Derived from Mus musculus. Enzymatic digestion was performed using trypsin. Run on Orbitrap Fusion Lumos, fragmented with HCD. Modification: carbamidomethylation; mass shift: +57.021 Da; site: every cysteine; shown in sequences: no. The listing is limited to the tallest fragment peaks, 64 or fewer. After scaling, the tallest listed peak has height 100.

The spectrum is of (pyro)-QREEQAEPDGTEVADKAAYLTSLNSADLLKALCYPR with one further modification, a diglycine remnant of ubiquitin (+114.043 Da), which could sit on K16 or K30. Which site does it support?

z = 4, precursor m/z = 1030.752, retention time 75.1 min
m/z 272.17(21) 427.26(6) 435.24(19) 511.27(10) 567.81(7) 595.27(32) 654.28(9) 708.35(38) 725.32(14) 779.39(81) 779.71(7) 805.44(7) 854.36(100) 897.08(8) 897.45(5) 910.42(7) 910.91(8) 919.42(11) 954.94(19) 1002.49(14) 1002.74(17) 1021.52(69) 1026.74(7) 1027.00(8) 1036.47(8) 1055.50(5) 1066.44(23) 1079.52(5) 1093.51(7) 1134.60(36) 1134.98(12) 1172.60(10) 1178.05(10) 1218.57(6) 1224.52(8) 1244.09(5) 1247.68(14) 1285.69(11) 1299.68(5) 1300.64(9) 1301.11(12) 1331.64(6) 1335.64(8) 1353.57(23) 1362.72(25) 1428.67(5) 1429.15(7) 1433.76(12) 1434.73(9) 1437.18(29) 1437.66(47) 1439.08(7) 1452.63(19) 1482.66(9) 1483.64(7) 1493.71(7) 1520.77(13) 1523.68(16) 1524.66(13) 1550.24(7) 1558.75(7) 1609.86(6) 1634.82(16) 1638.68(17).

Modified at K30: (pyro)-QREEQAEPDGTEVADKAAYLTSLNSADLLK(gg)ALCYPR. Take y7 at 1021.52, y8 at 1134.60 and b27++ at 1437.18: this evidence fits K30 and not K16.

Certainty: firm, 99%
Explained peaks:
y2: 272.17
y3: 435.24
y4: 595.27
y5: 708.35
y6: 779.39
y7: 1021.52
y7++: 511.27
y8: 1134.60
y8++: 567.81
y9: 1247.68
y10: 1362.72
y11: 1433.76
y12: 1520.77
y13: 1634.82
b5: 654.28
b6: 725.32
b7: 854.36
b9: 1066.44
b11: 1224.52
b12: 1353.57
b13: 1452.63
b14: 1523.68
b15: 1638.68
b17++: 919.42
b18++: 954.94
b19++: 1036.47
b27++: 1437.18
b28++: 1493.71
b29++: 1550.24
b17-H2O++: 910.42
b17-NH3++: 910.91
b22-H2O++: 1178.05
b25-NH3++: 1335.64
b27-NH3++: 1428.67
internal LK(gg)A: 427.26